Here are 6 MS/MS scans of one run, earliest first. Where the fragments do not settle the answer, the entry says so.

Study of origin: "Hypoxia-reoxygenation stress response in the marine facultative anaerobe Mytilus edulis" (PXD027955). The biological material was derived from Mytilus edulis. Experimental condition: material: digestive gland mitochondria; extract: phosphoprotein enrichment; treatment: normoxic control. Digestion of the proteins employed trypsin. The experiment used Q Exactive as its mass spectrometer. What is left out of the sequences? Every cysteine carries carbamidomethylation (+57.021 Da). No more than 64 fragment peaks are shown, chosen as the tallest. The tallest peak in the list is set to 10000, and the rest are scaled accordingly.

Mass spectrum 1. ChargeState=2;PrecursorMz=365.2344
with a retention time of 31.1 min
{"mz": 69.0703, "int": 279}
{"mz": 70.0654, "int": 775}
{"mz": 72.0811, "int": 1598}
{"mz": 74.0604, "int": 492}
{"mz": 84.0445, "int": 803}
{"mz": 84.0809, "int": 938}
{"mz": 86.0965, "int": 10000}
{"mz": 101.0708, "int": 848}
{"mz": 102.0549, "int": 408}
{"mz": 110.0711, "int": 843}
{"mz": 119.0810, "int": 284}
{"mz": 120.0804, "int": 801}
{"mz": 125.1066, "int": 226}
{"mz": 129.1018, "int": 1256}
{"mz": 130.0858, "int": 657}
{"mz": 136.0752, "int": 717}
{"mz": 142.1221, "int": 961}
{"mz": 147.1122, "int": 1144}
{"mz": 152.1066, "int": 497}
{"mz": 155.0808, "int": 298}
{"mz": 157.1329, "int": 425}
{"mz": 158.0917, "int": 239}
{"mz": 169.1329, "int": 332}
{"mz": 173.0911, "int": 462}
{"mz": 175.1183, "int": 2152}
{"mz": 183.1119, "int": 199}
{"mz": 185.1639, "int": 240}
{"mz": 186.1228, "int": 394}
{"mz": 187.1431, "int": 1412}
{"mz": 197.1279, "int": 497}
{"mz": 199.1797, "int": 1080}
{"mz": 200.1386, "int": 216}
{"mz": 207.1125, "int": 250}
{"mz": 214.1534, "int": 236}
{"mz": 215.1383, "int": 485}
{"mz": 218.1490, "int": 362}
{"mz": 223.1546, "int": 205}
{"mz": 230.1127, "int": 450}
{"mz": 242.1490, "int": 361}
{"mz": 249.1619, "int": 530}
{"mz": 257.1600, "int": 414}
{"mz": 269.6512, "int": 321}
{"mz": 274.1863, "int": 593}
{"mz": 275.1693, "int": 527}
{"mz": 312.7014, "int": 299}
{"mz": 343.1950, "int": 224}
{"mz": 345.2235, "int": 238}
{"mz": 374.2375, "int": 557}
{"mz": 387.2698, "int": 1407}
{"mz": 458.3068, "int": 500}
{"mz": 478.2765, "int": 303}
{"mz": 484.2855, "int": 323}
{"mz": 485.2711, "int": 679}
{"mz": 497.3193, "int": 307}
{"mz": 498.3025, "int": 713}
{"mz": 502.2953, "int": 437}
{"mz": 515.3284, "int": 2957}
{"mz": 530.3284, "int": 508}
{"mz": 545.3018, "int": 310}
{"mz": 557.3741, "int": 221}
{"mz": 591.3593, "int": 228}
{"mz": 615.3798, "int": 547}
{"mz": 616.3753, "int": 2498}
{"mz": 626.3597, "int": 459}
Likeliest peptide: ATVIAVR
Conf.: 75%
Could also be: n/a
What each peak is:
175.1183 y1
274.1863 y2
345.2235 y3
458.3068 y4
557.3741 y5
173.0911 b2
158.0917 y1-17
257.1600 y2-17
155.0808 b2-18
72.0811 imm(V)
74.0604 imm(T)
86.0965 imm(L/I)

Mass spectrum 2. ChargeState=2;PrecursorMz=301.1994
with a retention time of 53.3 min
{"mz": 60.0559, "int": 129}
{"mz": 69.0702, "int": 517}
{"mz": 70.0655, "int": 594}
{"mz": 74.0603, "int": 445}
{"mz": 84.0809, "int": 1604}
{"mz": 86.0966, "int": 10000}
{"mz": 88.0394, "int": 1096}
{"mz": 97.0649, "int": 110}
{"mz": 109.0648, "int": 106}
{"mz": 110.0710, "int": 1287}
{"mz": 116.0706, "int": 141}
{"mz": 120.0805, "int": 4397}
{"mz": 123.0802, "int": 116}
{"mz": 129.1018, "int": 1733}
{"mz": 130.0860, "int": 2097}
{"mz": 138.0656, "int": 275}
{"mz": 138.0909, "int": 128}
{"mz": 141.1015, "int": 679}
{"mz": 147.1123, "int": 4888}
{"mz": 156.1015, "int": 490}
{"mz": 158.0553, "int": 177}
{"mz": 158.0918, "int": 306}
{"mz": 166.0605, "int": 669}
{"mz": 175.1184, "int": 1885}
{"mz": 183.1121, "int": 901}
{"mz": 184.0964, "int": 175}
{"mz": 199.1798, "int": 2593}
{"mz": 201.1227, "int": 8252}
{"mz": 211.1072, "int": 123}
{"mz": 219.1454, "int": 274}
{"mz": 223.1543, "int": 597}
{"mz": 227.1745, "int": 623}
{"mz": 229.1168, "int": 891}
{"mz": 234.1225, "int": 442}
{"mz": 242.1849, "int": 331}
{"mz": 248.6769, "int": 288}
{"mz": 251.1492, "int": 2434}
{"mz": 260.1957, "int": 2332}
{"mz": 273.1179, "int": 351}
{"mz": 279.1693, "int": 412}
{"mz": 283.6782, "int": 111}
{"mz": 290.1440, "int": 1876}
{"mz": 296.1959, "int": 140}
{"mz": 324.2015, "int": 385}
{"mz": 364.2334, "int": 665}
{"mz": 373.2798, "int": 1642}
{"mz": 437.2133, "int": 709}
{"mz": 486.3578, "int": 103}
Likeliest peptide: no reliable match

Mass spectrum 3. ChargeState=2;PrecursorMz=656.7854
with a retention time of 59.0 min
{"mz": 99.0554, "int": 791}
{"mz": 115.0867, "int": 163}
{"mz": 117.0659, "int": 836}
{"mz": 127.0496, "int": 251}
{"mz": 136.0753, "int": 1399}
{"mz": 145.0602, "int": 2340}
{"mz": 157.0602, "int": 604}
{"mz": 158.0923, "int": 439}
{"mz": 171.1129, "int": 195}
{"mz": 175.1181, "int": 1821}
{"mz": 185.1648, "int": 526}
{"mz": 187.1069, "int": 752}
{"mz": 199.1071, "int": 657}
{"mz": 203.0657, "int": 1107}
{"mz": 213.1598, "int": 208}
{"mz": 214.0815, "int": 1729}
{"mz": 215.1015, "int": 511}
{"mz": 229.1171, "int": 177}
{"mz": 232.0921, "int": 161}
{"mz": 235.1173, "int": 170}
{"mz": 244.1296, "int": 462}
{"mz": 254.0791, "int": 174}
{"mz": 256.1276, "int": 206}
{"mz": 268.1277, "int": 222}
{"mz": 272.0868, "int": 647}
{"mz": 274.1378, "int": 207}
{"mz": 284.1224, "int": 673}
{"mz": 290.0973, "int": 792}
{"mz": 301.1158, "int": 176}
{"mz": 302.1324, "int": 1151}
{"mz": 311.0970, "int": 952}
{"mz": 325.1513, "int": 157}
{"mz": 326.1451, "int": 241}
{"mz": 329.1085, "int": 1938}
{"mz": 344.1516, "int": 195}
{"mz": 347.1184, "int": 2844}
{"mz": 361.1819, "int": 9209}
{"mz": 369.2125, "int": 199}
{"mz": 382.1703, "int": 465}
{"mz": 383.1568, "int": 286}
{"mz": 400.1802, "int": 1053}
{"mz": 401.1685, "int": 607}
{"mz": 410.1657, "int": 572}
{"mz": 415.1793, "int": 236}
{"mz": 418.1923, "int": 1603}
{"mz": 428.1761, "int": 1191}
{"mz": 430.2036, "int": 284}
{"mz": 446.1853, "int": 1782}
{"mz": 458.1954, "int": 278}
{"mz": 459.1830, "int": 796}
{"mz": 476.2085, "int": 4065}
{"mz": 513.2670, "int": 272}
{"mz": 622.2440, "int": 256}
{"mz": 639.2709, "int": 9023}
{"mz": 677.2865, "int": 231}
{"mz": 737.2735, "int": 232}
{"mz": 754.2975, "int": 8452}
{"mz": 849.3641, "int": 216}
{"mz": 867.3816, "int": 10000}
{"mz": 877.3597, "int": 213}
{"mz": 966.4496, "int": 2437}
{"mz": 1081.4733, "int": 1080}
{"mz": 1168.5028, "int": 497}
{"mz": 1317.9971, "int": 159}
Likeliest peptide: no reliable match

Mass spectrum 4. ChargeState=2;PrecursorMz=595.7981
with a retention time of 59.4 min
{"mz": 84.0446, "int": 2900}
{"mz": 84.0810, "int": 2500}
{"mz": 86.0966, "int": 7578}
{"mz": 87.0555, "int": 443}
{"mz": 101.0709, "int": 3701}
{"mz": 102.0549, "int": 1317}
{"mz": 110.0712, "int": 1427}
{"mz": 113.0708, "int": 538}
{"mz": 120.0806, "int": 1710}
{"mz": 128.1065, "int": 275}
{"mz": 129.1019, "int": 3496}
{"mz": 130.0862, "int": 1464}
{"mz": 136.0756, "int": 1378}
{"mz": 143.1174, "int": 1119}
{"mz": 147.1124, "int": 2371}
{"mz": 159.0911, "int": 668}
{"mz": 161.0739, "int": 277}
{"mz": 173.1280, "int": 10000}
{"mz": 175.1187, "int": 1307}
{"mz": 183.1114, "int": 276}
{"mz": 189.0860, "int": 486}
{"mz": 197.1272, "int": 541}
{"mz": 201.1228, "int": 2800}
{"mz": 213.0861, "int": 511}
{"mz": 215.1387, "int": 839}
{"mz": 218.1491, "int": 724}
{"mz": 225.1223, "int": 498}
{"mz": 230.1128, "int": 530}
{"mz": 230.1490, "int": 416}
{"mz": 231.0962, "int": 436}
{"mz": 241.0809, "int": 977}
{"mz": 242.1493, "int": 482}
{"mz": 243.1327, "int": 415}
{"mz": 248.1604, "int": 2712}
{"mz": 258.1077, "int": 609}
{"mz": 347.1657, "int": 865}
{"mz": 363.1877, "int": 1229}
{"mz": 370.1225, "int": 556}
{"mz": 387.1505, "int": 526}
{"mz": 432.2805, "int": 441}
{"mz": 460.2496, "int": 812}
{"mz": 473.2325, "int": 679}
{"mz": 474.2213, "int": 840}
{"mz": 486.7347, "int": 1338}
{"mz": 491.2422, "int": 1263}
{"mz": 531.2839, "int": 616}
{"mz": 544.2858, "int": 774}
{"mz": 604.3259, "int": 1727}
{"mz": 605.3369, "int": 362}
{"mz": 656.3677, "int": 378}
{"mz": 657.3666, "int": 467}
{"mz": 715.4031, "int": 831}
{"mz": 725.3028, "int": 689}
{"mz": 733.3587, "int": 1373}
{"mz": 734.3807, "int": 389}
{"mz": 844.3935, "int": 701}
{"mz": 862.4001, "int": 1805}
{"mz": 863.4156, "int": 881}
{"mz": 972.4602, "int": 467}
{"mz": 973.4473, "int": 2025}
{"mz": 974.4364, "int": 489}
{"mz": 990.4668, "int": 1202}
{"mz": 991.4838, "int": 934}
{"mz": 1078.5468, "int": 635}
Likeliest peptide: ITSHM[Oxidation]IQDTK as its M+1 isotope
Conf.: 90%
Could also be: n/a
Calculated mass: 1188.5809 Da
What each peak is:
147.1124 y1
248.1604 y2
363.1877 y3
491.2422 y4
604.3259 y5
215.1387 b2
129.1019 y1-18
130.0862 y1-17
230.1490 y2-18
473.2325 y4-18
474.2213 y4-17
733.3587 y6-18
197.1272 b2-18
84.0446 imm(Q-17)
84.0810 imm(K-17)
86.0966 imm(L/I)
101.0709 imm(Q)
110.0712 imm(H)

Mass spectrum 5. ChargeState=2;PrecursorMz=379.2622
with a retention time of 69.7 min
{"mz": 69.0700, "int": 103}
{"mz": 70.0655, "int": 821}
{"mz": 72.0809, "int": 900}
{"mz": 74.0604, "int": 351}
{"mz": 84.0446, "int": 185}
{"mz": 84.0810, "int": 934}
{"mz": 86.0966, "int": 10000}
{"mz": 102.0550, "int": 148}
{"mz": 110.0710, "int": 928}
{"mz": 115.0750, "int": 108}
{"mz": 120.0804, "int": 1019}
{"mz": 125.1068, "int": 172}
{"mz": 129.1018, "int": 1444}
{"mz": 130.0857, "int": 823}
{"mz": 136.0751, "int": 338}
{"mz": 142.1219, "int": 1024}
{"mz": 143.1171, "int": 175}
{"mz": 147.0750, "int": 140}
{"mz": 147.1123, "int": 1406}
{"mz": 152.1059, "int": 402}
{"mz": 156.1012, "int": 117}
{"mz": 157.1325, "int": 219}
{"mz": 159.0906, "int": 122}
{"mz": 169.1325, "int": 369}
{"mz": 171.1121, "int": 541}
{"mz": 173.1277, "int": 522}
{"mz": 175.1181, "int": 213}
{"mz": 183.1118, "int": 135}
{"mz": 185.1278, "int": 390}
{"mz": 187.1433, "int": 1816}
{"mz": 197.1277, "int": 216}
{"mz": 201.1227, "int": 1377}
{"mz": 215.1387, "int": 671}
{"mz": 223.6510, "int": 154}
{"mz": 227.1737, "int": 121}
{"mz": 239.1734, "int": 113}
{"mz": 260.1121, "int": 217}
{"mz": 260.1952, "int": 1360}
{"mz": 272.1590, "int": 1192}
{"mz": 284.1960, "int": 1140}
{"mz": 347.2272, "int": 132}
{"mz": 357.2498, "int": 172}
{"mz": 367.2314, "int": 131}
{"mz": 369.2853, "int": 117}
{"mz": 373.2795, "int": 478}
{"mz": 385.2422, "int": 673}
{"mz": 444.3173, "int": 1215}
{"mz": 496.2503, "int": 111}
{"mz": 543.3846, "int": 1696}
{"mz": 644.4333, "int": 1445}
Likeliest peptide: LTVALLK
Conf.: 95%
Could also be: n/a
Calculated mass: 756.5109 Da
Species: Mytilus edulis
What each peak is:
147.1123 y1
260.1952 y2
373.2795 y3
444.3173 y4
543.3846 y5
644.4333 y6
215.1387 b2
385.2422 b4
129.1018 y1-18
130.0857 y1-17
197.1277 b2-18
367.2314 b4-18
187.1433 a2
357.2498 a4
143.1171 int(VA-28)
157.1325 int(AL-28)
171.1121 int(VA)
173.1277 int(TV-28)
183.1118 int(TV-18)
185.1278 int(AL)
201.1227 int(TV)
227.1737 int(LL)
272.1590 int(TVA)
284.1960 int(VAL)
72.0809 imm(V)
74.0604 imm(T)
84.0810 imm(K-17)
86.0966 imm(L/I)

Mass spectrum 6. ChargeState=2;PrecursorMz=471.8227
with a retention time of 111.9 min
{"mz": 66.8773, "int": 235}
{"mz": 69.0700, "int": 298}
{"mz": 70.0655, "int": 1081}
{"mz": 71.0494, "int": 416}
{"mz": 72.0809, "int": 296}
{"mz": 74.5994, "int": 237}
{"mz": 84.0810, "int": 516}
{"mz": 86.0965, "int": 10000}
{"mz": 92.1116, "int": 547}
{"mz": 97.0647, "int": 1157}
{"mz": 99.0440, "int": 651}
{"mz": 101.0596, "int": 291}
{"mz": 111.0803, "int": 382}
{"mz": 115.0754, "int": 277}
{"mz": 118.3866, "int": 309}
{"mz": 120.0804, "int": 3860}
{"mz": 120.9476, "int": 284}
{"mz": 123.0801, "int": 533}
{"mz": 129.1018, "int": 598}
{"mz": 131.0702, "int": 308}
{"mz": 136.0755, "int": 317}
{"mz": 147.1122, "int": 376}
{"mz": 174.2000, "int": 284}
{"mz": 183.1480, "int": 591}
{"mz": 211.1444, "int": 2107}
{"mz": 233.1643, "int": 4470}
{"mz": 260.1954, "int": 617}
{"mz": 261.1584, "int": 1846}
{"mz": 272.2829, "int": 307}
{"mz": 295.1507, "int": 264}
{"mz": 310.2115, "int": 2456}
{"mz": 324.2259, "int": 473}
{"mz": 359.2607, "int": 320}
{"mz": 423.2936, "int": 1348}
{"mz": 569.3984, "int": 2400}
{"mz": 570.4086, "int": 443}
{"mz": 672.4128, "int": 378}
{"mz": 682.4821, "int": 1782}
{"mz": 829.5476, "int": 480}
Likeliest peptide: IFLPLVLK
Conf.: 90%
Could also be: n/a
Calculated mass: 941.6314 Da
What each peak is:
147.1122 y1
260.1954 y2
359.2607 y3
569.3984 y5
682.4821 y6
829.5476 y7
261.1584 b2
129.1018 y1-18
233.1643 a2
183.1480 int(LP-28)
211.1444 int(LP)
310.2115 int(PLV)
324.2259 int(LPL)
423.2936 int(LPLV)
70.0655 imm(P)
72.0809 imm(V)
84.0810 imm(K-17)
86.0965 imm(L/I)
120.0804 imm(F)